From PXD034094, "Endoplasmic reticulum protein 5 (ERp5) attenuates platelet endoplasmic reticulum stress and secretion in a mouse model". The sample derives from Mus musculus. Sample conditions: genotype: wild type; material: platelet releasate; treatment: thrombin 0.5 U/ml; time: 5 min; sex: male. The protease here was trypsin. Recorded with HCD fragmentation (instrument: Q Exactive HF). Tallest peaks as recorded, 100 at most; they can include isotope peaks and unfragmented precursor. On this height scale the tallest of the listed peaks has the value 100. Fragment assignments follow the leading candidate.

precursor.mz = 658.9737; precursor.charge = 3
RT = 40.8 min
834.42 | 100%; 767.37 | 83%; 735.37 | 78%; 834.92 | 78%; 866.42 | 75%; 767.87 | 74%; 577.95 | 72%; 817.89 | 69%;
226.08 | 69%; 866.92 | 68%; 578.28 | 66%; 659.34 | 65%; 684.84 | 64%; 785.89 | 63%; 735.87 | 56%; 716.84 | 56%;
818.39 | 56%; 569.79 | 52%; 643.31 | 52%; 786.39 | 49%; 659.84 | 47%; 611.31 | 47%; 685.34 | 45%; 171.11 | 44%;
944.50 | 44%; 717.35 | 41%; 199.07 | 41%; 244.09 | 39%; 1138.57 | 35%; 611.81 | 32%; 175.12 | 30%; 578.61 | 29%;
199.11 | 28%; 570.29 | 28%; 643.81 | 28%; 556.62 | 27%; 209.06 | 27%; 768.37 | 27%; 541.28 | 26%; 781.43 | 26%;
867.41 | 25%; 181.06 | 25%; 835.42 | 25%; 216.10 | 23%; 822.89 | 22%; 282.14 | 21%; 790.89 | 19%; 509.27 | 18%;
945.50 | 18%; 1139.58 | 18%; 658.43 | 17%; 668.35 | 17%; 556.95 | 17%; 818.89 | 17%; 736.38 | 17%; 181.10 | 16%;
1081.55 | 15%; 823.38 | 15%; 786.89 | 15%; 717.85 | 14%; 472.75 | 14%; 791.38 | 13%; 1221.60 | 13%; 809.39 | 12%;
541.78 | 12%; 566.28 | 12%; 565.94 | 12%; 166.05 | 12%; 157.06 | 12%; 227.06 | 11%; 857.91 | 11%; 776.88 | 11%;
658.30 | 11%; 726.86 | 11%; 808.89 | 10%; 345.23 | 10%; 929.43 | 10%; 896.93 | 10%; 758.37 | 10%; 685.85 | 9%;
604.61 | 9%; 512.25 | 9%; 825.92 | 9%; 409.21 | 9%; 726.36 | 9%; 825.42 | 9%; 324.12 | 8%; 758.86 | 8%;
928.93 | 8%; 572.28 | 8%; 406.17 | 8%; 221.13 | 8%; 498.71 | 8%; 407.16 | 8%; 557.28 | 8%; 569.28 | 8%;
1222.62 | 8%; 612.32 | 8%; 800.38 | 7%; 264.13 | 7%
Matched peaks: 171.11 is internal VA, 175.12 is y1, 181.10 is internal PT-H2O, 199.11 is internal PT, 216.10 is a2, 226.08 is b2-H2O, 227.06 is b2-NH3, 244.09 is b2, 324.12 is b3-NH3, 345.23 is y3, 472.75 is y7^2, 541.28 is y8^2, 541.78 is y8^2 13C, 569.79 is y9^2, 570.29 is y9^2 13C, 577.95 is y14^3, 578.28 is y14^3 13C, 578.61 is y14^3 13C2, 611.31 is y10-CH4SO^2, 611.81 is y10-CH4SO^2 13C, 612.32 is y10-CH4SO^2 13C2, 643.31 is y10^2, 643.81 is y10^2 13C, 668.35 is y5, 684.84 is y11-CH4SO^2, 685.34 is y11-CH4SO^2 13C, 685.85 is y11-CH4SO^2 13C2, 716.84 is y11^2, 717.35 is y11^2 13C, 717.85 is y11^2 13C2, 735.37 is y12-CH4SO^2, 735.87 is y12-CH4SO^2 13C, 736.38 is y12-CH4SO^2 13C2, 758.37 is y12-H2O^2, 758.86 is y12-H2O^2 13C, 767.37 is y12^2, 767.87 is y12^2 13C, 768.37 is y12^2 13C2, 781.43 is y6, 785.89 is y13-CH4SO^2, 786.39 is y13-CH4SO^2 13C, 786.89 is y13-CH4SO^2 13C2, 808.89 is y13-H2O^2, 809.39 is y13-H2O^2 13C, 817.89 is y13^2, 818.39 is y13^2 13C, 818.89 is y13^2 13C2, 834.42 is y14-CH4SO^2, 834.92 is y14-CH4SO^2 13C, 835.42 is y14-CH4SO^2 13C2, 857.91 is y14-NH3^2, 866.42 is y14^2, 866.92 is y14^2 13C, 867.41 is y14^2 13C2, 944.50 is y7, 945.50 is y7 13C, 1081.55 is y8, 1138.57 is y9, 1139.58 is y9 13C
Candidate: ENPTTFM[Oxidation]GHYLH[Carbamidomethyl]EVAR
Chance of being right: 0.90
Chemical formula: C86H127N25O27S
Monoisotopic mass: 1973.9054 Da
Error: -3.1 ppm
Intensity explained: 78%
From protein: Albumin (Alb, P07724)
Neutral mass: 1973.899 Da